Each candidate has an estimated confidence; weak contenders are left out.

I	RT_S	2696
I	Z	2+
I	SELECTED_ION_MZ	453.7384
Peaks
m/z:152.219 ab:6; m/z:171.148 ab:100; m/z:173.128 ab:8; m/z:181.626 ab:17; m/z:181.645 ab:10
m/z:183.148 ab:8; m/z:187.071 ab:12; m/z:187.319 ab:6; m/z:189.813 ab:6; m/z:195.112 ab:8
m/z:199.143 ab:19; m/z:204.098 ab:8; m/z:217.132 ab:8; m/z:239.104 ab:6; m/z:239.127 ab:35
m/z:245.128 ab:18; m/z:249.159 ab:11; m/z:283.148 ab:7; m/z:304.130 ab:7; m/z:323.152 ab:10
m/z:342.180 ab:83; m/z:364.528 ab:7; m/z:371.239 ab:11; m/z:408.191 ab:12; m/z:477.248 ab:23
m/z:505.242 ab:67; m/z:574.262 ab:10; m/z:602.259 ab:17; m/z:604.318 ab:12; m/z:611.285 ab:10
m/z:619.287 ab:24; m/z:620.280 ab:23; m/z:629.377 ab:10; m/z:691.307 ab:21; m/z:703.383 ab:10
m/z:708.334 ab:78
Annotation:
mz,ion
204.098,y2 +NA
611.285,y5 +PFY
708.334,y6 +P
199.143,b2 +VV
703.383,b6
187.071,y2-NH3
691.307,y6-NH3
171.148,a2
342.180,int. PPF
408.191,int. PFY
505.242,int. PPFY
619.287,int. PPFYN
Candidate: VVPPFYNA, probability 0.50
Observed mass: 905.462 Da

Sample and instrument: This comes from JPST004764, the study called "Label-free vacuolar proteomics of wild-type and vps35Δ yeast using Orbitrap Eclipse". Sample species: Saccharomyces cerevisiae. Sample conditions: strain: BY4741; material: isolated vacuoles; genotype: wild type; time: stationary phase. The digesting enzyme was trypsin. Instrument = Orbitrap Eclipse; fragmentation = HCD.